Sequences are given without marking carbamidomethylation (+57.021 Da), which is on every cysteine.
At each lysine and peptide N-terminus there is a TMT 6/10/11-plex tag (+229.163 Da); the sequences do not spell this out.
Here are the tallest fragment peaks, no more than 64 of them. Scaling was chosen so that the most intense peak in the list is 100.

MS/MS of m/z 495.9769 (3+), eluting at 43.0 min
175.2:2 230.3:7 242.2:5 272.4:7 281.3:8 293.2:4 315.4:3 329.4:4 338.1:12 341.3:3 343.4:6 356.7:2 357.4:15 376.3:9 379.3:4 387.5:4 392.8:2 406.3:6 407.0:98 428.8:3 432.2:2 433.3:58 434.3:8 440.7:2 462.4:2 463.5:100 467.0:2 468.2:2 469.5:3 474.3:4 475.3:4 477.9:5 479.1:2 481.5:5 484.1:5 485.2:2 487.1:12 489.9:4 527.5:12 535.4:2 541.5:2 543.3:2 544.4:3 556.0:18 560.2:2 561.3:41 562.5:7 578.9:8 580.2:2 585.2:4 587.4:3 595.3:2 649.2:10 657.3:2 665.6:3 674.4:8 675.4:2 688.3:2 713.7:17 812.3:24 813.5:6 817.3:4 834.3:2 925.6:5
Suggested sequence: GAQVQVLQGK (confidence 99%)
Modified residues: only the fixed ones
Formula: C60[13C]8H118N16[15N]2O18
Precursor mass error: +0.5 ppm
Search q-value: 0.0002
Species: Homo sapiens
Order not shown by the fragments: G1-Q5
Matched peaks: 463.5 b7^2+; 407.0 b6^2+; 433.3 y2; 561.3 y3; 812.3 b6; 556.0 b9^2+; 357.4 b5^2+; 338.1 y4^2+; 527.5 b8^2+; 376.3 y1; 674.4 y4; 281.3 y3^2+; 434.3 y2 13C; 562.5 y3 13C; 925.6 b7; 387.5 y5^2+; 544.4 y3-NH3; 468.2 b3-H2O; 675.4 y4 13C

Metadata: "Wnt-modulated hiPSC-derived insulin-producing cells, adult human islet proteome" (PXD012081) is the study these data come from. Sample species: Homo sapiens. The sample: run type: fraction series; material: hiPSC-derived pancreatic endocrine cells and adult pancreatic islets (mixed in TMT pool); extract: basic pH reversed-phase peptide fraction. Enzymatic digestion was performed using trypsin. Instrument: Orbitrap Fusion, CID. Fragment masses are of low resolution, good to about 0.5 m/z.